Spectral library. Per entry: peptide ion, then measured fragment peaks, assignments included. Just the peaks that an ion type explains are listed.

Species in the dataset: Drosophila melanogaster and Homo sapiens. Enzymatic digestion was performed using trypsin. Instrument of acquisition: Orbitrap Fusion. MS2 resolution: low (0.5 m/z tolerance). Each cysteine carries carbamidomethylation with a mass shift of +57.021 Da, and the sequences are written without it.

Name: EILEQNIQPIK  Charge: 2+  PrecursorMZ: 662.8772
129.10 717 y1-18
147.12 516 y1
215.13 999 a2
225.09 223 b2-18
242.22 186 y2-18
243.13 640 b2
339.12 180 y3-18 or b3-17
356.14 182 b3
357.18 849 y3
467.19 347 b4-18 or y4-18
485.20 217 b4 or y4
598.39 267 y5 or y10^2+
712.37 316 y6
840.35 407 y7 or b7
969.44 444 y8
1082.46 446 y9
1083.51 233 y9 isotope
Estimated confidence: very strong

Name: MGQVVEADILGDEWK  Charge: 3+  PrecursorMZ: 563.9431
130.15 99 y1-17
147.14 84 y1
159.13 202 imm. W
316.18 114 y2-17
317.16 291 b3
333.21 328 y2
374.29 63 y6^2+
388.20 107 a4
416.17 254 b4
444.19 106 y3-18
462.23 94 y3
487.24 63 a5
488.14 72 y8^2+
515.25 174 b5
577.23 78 y4
634.22 999 y5
635.19 246 y5 isotope
644.24 128 b6
645.25 50 b6 isotope
715.26 61 b7
747.31 586 y6
748.27 174 y6 isotope
830.23 300 b8
831.23 117 b8 isotope
860.32 83 y7
943.32 86 b9
975.32 65 y8
Estimated confidence: very strong

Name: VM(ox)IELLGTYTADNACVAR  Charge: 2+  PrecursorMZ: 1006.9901
136.05 427 imm. Y
175.07 372 y1
247.05 999 b2
360.14 465 b3
489.06 844 b4
602.22 738 b5
640.69 290 y12-18^2+
687.25 332 a6
690.25 487 y6
876.27 336 y8
977.27 710 y9
997.99 358 precursor-18^2+
1140.23 411 y10
1241.41 287 y11
1298.38 460 y12
Estimated confidence: very strong

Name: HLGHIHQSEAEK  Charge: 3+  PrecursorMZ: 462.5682
110.26 499 imm. H
129.11 999 y1-18
147.05 412 y1
223.14 682 a2 or b4^2+
251.16 675 b2
412.26 217 b7^2+
417.10 202 y11^3+ or a4
568.27 216 y10^2+
691.23 242 y6
Estimated confidence: very strong